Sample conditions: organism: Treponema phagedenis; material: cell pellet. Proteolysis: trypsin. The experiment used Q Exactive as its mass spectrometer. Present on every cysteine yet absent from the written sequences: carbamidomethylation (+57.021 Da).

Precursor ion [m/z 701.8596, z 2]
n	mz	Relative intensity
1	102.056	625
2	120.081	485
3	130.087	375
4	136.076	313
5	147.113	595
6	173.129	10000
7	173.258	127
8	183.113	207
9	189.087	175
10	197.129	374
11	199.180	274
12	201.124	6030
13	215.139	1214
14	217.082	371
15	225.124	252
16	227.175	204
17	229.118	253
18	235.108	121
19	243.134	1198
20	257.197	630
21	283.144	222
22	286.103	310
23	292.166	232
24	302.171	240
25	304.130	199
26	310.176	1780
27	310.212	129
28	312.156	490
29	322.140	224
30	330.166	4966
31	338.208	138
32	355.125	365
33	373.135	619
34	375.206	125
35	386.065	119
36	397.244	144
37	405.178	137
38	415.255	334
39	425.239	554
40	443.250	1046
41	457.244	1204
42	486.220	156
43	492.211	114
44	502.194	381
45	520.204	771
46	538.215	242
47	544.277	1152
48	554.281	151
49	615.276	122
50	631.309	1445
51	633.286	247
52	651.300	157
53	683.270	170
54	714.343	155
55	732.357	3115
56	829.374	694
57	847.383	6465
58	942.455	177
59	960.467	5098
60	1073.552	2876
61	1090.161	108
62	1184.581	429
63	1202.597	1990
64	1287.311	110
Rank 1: SLELIDTSSFYK
P(correct): 0.99
Elemental formula: C64H99N13O22
Intensity explained: 90%
Backbone bonds with an ion: 10 of 11
Precursor neutral mass: 1401.705 Da
Residues whose order the peaks leave open: S1-L2
Peak annotations:
102.06: imm E
120.08: imm F
130.09: y1-NH3
136.08: imm Y
147.11: y1
173.13: a2
183.11: b2-H2O
189.09: int(TS)
199.18: int(LI-CO)
201.12: b2
215.14: int(LE-CO)
217.08: int(DT)
225.12: int(LE-H2O)
227.18: int(LI)
229.12: int(ID)
235.11: int(SF)
243.13: int(LE)
292.17: y2-H2O
302.17: a3
304.13: int(SSF-H2O)
310.18: y2
312.16: b3-H2O
322.14: int(SSF)
330.17: b3
415.26: a4
425.24: b4-H2O
443.25: b4
457.24: y3
544.28: y4
631.31: y5
714.34: y6-H2O
732.36: y6
829.37: y7-H2O
847.38: y7
942.46: y8-H2O
960.47: y8
1073.55: y9
1184.58: y10-H2O
1202.60: y10